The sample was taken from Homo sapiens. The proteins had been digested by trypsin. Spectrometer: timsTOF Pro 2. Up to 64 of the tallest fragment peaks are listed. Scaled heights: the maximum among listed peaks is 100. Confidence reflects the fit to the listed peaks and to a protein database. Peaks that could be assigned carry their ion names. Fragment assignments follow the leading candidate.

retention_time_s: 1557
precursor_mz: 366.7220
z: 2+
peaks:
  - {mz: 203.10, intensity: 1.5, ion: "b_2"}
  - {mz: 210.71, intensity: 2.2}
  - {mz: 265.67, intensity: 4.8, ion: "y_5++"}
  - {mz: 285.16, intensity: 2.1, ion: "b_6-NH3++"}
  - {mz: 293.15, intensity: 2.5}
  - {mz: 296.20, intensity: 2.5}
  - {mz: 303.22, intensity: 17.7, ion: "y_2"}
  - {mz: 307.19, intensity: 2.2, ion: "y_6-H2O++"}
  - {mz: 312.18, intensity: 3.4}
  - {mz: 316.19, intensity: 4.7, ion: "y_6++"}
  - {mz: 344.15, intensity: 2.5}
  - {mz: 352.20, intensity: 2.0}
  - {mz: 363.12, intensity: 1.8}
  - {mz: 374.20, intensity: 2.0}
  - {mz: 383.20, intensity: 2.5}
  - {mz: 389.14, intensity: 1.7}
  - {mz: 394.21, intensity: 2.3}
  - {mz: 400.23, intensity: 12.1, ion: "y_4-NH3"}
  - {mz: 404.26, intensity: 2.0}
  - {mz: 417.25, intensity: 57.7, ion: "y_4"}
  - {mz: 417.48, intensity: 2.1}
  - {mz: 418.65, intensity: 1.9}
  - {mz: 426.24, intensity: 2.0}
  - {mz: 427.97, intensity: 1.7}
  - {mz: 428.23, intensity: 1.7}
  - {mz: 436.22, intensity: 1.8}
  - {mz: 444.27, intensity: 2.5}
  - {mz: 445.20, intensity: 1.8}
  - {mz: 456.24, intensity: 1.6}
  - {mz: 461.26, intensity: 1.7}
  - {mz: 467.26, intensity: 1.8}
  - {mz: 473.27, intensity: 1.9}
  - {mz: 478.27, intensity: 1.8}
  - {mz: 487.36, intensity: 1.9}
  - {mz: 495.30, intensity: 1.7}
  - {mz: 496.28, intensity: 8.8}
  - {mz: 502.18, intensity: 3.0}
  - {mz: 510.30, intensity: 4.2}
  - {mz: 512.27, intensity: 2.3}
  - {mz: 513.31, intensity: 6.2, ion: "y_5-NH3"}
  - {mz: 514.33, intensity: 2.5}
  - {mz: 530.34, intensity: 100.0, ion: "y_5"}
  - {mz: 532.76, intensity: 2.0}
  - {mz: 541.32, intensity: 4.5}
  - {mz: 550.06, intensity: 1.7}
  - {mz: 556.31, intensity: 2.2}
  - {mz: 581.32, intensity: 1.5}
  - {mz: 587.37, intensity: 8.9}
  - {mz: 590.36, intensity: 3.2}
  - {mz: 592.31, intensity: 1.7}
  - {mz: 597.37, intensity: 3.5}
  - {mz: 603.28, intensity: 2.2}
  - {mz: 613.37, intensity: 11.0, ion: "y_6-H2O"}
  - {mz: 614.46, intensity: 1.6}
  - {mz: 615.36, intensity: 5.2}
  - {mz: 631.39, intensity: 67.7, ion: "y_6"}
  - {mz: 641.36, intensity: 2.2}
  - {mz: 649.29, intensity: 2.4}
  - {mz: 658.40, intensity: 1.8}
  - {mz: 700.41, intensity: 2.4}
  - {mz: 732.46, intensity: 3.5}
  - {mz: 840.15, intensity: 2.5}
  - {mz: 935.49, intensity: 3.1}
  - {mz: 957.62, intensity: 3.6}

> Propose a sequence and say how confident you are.
TTLGGRK [fairly confident, 90%]

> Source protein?
Heat shock 70 kDa protein 4 (HSPA4, P34932), residues 229 to 235.

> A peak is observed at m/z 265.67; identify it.
m/z 265.67 is assigned as y_5++, that is, the last 5 residues (LGGRK), charge 2+.